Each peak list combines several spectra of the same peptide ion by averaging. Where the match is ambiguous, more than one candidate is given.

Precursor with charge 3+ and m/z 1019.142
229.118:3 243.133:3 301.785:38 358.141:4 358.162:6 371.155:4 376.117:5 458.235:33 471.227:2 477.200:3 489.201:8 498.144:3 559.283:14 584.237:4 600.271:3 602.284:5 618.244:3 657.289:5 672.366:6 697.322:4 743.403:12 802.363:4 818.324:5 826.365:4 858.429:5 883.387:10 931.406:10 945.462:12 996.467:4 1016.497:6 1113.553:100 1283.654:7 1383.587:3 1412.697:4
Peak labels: y4 (458.24); y5 +T (559.28); y6 +L (672.37); y7 +A (743.40); y8 +D (858.43); y9 +S (945.46); y10 +A (1016.50); y11 +P (1113.55); y13 +GL (1283.65); y14 +E (1412.70); b2 +LD (229.12); b3 +E (358.16); b4 +M (489.20); b5 +I (602.28); b7 +EA (802.36); b8 +E (931.41); b12 (1383.59); int(IE) (243.13); int(PASD) (371.16); int(DEM) (376.12)
Rank 1: LDEMIEAEPEPEM[+15.9949]IEGLPASDALTPADR
Estimated confidence: firm
Modified residues: oxidation on M13
Matched intensity: 73%
Bond coverage: 17 of 27
Residues whose order the peaks leave open: L1-D2, E6-A7, P9-E12, M13-I14, G16-L17, P25-R28

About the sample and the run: The sample under study is from Escherichia coli. The fragments were produced by HCD.